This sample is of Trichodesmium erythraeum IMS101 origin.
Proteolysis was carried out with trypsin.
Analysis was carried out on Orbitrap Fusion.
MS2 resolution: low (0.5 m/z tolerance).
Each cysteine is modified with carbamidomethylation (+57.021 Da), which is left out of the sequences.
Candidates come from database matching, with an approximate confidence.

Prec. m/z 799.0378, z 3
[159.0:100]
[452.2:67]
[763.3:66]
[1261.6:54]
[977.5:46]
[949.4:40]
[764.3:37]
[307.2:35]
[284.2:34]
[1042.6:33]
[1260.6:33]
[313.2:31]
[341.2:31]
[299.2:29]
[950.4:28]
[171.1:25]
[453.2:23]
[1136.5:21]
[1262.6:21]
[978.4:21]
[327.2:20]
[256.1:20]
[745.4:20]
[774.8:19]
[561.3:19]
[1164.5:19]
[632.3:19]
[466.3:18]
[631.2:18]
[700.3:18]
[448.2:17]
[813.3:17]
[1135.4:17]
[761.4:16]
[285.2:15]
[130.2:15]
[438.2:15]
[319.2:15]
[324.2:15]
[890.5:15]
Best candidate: HAENPVDWWPWSEEALETAK (firm)
Formula: C110H151N27O34
Calculated monoisotopic mass: 2394.0917 Da
Precursor error: -0.0 ppm
Protein match: Spermatogenesis-associated protein 20-like TRX domain-containing protein (Tery_0863, Q117Q5)
Protein's organism: Trichodesmium erythraeum
Precursor neutral mass: 2394.092 Da
Peak assignments: 159.0 -> imm W | 319.2 -> y3 | 448.2 -> y4 | 452.2 -> b4 | 453.2 -> b4 M+1 | 561.3 -> y5 | 631.2 -> b6-NH3 or y11^2 | 632.3 -> y6 | 761.4 -> y7 | 763.3 -> b7 | 764.3 -> b7 M+1 | 890.5 -> y8 | 949.4 -> b8 | 950.4 -> b8 M+1 | 977.5 -> y9 | 978.4 -> y9 M+1 | 1135.4 -> b9 | 1260.6 -> y11